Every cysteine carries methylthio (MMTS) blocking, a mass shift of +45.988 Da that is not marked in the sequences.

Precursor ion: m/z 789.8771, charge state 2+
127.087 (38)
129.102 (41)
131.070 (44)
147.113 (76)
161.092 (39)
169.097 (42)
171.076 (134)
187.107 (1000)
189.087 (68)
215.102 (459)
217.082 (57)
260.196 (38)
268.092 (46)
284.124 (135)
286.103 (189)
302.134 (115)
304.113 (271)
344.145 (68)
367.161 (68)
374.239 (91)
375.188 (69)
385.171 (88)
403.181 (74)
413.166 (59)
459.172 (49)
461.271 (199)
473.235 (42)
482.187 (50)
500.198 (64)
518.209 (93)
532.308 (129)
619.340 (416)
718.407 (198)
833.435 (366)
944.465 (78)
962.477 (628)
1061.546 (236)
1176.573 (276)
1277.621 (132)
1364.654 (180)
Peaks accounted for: y1 +K 147.113; y2 +I 260.196; y3 +N 374.239; y4 +S 461.271; y5 +A 532.308; y6 +S 619.340; y7 +V 718.407; y8 +D 833.435; y9 +E 962.477; y10 +V 1061.546; y11 +D 1176.573; y12 +T 1277.621; y13 +S 1364.654; b2 +DV 215.102; b3 +S 302.134; b4 +T 403.181; b5 +D 518.209; y1-18 129.102; y9-18 944.465; b3-18 284.124; b4-18 385.171; b5-18 500.198; a2 187.107; a4 375.188; int. ST-28 161.092; int. ST-18 171.076; int. ST 189.087; int. TD 217.082; int. STD-18 286.103; int. STD 304.113; int. DVE 344.145; int. DVED 459.172
Peptide call: DVSTDVEDVSASNIK (99%)
Modifications: none
Chemical formula: C64H107N17O29
Mass error: -1.5 ppm
Bonds covered: 13 of 14
Neutral mass: 1577.740 Da

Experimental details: Organism: Marchantia polymorpha. Digested with trypsin. Instrument = Orbitrap Exploris 480; fragmentation = HCD.